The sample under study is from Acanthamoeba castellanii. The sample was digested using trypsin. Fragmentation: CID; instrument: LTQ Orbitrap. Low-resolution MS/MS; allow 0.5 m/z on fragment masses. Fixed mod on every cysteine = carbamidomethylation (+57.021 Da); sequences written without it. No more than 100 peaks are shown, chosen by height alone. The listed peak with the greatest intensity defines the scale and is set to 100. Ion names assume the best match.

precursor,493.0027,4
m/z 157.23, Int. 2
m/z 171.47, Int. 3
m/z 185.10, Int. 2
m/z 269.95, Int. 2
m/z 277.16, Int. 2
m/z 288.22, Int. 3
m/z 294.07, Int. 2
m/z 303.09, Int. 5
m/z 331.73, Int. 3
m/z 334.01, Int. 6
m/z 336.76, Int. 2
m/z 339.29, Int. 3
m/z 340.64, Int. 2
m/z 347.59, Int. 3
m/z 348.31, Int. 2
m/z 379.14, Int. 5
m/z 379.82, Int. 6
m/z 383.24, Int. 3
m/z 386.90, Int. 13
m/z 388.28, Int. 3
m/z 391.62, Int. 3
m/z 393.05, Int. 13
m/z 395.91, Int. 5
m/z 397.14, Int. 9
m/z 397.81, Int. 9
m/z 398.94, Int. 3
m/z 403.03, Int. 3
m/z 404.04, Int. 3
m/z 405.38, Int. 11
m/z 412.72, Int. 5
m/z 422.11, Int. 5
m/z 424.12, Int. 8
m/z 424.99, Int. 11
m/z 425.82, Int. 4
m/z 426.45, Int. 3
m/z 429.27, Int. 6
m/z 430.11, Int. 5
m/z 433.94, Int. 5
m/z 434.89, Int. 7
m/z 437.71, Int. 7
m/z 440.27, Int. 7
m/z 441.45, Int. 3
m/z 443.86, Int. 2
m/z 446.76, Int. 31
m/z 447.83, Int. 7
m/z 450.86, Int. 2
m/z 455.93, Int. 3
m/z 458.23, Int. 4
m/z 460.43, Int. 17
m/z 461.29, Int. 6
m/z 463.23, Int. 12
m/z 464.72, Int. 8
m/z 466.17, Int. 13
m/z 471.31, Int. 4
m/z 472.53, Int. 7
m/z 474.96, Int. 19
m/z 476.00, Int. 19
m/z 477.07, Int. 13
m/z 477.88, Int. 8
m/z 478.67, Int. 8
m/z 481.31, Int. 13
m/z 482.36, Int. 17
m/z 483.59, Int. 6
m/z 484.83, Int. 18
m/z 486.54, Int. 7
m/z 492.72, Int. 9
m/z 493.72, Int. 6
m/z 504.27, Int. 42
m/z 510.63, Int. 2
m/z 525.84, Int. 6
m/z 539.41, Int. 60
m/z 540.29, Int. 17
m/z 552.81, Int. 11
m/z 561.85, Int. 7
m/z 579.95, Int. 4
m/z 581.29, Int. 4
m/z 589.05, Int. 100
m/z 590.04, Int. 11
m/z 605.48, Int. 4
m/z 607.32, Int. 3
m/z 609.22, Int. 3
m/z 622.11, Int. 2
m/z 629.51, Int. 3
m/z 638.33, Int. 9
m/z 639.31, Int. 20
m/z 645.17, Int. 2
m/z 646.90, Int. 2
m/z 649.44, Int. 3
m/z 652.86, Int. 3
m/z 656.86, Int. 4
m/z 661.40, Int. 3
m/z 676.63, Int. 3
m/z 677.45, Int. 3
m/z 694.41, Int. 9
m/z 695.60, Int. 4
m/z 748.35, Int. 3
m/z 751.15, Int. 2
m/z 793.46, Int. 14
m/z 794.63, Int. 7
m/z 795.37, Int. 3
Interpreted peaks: 424.99 = y7++, 460.43 = y8++, 539.41 = y10++, 589.05 = y11++, 393.05 = y11+++, 638.33 = y12++, 694.41 = b7, 793.46 = b8, 397.14 = b8++, 446.76 = b9++, 482.36 = b10++, 695.60 = b7 isotope, 794.63 = b8 isotope
Suggested sequence: EHGADALVVASAGFTPDRR [0.99]
Precursor mass error: +0.2 ppm | Taxon: Acanthamoeba castellanii